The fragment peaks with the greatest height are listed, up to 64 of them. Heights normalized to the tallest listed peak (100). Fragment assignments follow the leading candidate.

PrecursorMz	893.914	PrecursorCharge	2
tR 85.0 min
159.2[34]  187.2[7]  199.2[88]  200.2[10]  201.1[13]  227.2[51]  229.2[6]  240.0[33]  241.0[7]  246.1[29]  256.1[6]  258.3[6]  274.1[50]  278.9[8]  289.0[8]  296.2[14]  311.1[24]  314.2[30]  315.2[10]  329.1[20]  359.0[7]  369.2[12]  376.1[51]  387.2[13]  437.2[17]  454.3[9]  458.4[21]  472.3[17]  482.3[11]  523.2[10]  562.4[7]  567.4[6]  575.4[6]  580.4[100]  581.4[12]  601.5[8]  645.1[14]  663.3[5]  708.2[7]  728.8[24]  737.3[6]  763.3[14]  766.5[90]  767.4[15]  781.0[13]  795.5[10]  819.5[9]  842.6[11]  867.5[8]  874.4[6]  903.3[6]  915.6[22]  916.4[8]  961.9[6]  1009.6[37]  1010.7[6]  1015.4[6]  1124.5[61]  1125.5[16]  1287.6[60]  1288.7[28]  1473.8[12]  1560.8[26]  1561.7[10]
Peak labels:
y5: 580.4
y6: 766.5
a2: 199.2
y9: 1124.5
y10: 1287.6
y3: 376.1
b2: 227.2
y8: 1009.6
imm. W: 159.2
b3: 314.2
y10 13C: 1288.7
y12: 1560.8
a4: 472.3
y9 13C: 1125.5
y6 13C: 767.4
b3-H2O: 296.2
y12++: 781.0
y11: 1473.8
y5 13C: 581.4
b4-H2O: 482.3
y12 13C: 1561.7
y4: 523.2
y2: 289.0
y3-NH3: 359.0
y5-H2O: 562.4
y8 13C: 1010.7
y11++: 737.3
b7-H2O: 874.4
b5: 663.3
Assignment: ILSWYDNEWGFSNR
Probability correct: 0.99
Modified residues: none; Theoretical neutral mass: 1785.8111 Da; Intensity explained: 64%; Measured neutral mass: 1785.813 Da; Residues the ladder does not order: N7-E8, N13-R14

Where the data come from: Taxon: Methylorubrum extorquens PA1. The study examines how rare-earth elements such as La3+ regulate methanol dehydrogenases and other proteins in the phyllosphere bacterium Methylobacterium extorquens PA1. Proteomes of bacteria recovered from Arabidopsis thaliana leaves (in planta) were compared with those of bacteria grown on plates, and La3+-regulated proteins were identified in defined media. Sample details: strain: PA1; material: bacterial cells. Digestion: trypsin. The spectra come from Orbitrap Fusion, and fragmentation was by HCD. Expect fragment mass errors of up to 0.5 m/z.